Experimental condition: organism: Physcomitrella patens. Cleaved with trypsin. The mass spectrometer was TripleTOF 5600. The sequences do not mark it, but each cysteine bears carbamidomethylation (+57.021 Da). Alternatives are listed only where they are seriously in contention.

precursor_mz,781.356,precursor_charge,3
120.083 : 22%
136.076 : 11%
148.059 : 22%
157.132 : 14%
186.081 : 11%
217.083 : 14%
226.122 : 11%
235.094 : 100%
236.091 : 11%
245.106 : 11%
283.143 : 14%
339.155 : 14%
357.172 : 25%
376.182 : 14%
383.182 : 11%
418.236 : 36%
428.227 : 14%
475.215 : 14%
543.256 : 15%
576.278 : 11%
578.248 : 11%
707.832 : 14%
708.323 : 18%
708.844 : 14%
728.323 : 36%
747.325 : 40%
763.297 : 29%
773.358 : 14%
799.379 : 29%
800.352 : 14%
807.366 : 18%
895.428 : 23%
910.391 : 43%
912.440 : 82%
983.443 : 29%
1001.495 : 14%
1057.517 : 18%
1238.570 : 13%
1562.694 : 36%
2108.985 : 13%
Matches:
1. ALGDANADAISQGTFYGGGQAAASE (90%)
Calculated monoisotopic mass: 2341.0458 Da
Precursor neutral mass: 2341.046 Da
Stretches of unproven order: A1-D4, A5-D8, A9-I10, S11-F15, G17-A23
Interpreted peaks:
120.083 : 22% = imm F
136.076 : 11% = imm Y
148.059 : 22% = y1
157.132 : 14% = a2
186.081 : 11% = unassigned
217.083 : 14% = y2-H2O
226.122 : 11% = unassigned
235.094 : 100% = y2
236.091 : 11% = unassigned
245.106 : 11% = unassigned
283.143 : 14% = unassigned
339.155 : 14% = unassigned
357.172 : 25% = b4
376.182 : 14% = unassigned
383.182 : 11% = unassigned
418.236 : 36% = unassigned
428.227 : 14% = unassigned
475.215 : 14% = unassigned
543.256 : 15% = unassigned
576.278 : 11% = unassigned
578.248 : 11% = unassigned
707.832 : 14% = unassigned
708.323 : 18% = unassigned
708.844 : 14% = unassigned
728.323 : 36% = b8
747.325 : 40% = y9
763.297 : 29% = unassigned
773.358 : 14% = unassigned
799.379 : 29% = unassigned
800.352 : 14% = unassigned
807.366 : 18% = unassigned
895.428 : 23% = b10-NH3
910.391 : 43% = y10
912.440 : 82% = b10
983.443 : 29% = unassigned
1001.495 : 14% = unassigned
1057.517 : 18% = unassigned
1238.570 : 13% = unassigned
1562.694 : 36% = unassigned
2108.985 : 13% = unassigned